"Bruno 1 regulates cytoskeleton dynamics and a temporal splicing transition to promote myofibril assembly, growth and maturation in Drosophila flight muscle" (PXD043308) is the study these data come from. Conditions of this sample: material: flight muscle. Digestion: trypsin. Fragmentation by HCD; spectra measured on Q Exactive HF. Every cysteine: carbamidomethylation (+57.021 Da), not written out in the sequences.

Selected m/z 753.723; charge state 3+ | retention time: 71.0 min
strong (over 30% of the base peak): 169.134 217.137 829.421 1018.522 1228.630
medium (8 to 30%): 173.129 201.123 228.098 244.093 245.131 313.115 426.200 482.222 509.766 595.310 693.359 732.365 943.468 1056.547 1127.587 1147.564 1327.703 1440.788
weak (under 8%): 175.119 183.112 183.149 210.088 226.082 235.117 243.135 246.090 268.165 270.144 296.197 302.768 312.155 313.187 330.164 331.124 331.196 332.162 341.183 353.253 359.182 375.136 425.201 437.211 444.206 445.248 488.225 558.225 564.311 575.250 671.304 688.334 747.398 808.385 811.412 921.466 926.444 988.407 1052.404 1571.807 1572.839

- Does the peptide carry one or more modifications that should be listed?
  The answer is no.

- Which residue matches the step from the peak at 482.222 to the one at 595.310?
  The peaks are 113.088 apart, matching leucine or isoleucine (L/I) with residue mass 113.084.

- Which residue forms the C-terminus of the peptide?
  Lysine, i.e. K.

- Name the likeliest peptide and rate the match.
  IMNESLMLVTALNPHIGYDK [almost certain, 99%]

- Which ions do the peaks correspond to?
  a2 at 217.137; y7 at 829.421; y11 at 1228.630; b2 at 245.131; y12 at 1327.703; internal NE at 244.093; y9 at 1056.547; y10 at 1127.587; y4 at 482.222; y8 at 943.468; internal SL-CO at 173.129; y6 at 732.365; internal SL at 201.123; internal NES-H2O at 313.115; y13 at 1440.788; y5 at 595.310; internal NES at 331.124; internal SLM at 332.162; internal ESL-H2O at 312.155; internal NE-H2O at 226.082; internal MN at 246.090; internal PH at 235.117; b6 at 688.334; b5 at 575.250; y8-NH3 at 926.444; b5-NH3 at 558.225; b6-NH3 at 671.304; y14 at 1571.807; internal SLML at 445.248; internal ESL at 330.164; b4 at 488.225; internal NESL at 444.206; internal MNE at 375.136; y3 at 425.201; y7-H2O at 811.412; internal SL-H2O at 183.112

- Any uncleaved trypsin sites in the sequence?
  Zero missed sites.

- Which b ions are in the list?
  b2, b4, b5 and b6.

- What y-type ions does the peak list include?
  y3, y4, y5, y6, y7, y8, y9, y10, y11, y12, y13 and y14.

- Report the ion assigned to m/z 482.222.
  Assignment for m/z 482.222: y4, i.e. the last 4 residues (GYDK), charge 1+.